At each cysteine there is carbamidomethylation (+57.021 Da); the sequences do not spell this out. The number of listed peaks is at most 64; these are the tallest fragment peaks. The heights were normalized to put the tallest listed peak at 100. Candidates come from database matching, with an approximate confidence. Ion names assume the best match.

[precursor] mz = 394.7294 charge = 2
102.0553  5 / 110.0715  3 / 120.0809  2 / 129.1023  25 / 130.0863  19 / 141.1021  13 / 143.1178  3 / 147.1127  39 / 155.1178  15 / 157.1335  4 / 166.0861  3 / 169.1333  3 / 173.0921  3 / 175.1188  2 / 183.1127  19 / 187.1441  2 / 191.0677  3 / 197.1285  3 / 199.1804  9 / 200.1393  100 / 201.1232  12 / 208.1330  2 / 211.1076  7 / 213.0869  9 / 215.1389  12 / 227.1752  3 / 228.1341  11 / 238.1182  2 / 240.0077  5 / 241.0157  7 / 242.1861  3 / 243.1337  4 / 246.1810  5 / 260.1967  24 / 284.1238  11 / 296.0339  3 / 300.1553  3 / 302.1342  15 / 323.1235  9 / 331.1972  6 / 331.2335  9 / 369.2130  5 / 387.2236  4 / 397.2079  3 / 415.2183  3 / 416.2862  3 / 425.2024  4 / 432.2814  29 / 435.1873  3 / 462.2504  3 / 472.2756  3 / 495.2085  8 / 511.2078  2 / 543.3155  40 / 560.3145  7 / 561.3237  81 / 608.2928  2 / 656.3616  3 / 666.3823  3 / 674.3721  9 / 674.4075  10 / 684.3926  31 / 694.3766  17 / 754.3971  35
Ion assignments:
- y1, 147.1127
- y2, 260.1967
- y3, 331.2335
- y4, 432.2814
- y5, 561.3237
- y6, 674.4075
- b2, 228.1341
- y1-H2O, 129.1023
- y1-NH3, 130.0863
- y2-H2O, 242.1861
- y4-NH3(2+), 208.1330
- y5-H2O, 543.3155
- b2-NH3, 211.1076
- a2, 200.1393
- internal TA, 173.0921
- internal IE-CO, 215.1389
- internal IE, 243.1337
- internal ETA-H2O, 284.1238
- internal ETA, 302.1342
- internal IETA, 415.2183
- imm(E), 102.0553
Best candidate: NIETAIK
P(correct): 99%
Elemental formula: C34H61N9O12; Precursor mass error: +0.4 ppm; Measured neutral mass: 787.444 Da; Termini: one end was not made by the enzyme

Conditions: Sample source (organism): Homo sapiens. Recorded for this sample: strain: U2OS; material: cell lysate pull-down (bound fraction); extract: nanotrap immunoprecipitation. Protease used: trypsin. Mass spectrometer: Q Exactive HF. Note that fragments of known charge are reported as if singly charged.